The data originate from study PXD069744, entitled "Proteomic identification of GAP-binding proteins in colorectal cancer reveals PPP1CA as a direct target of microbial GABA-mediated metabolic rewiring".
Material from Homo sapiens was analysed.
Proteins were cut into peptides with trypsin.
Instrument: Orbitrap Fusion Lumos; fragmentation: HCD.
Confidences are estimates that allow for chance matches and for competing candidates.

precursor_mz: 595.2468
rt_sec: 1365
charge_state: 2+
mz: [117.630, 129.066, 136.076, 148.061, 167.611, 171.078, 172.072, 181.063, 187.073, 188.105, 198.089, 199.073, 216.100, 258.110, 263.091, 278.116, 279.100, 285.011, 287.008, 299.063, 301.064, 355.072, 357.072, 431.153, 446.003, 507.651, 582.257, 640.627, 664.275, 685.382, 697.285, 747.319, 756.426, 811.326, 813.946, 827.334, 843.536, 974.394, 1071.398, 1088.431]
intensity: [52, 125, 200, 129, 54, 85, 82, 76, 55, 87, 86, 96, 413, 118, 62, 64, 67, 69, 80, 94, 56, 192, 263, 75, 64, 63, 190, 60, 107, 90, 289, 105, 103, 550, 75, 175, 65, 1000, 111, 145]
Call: TNYNDRYDE
Est. probability: 99%
Close rivals: nothing close
Mods: none | Molecular formula: C49H68N14O21 | Explained intensity: 61% | Bonds covered: 7 of 8 | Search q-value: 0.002 | Organism: Homo sapiens | Specificity: one end was not made by the enzyme
Peak labels:
148.06 → y(1)
263.09 → y(2)
582.26 → y(4)
697.29 → y(5)
811.33 → y(6)
974.39 → y(7)
1088.43 → y(8)
216.10 → b(2)
1071.40 → y(8)-NH3
198.09 → b(2)-H2O
199.07 → b(2)-NH3
747.32 → b(6)-NH3
188.11 → a(2)
278.12 → NY internal
279.10 → YD internal
136.08 → immonium Y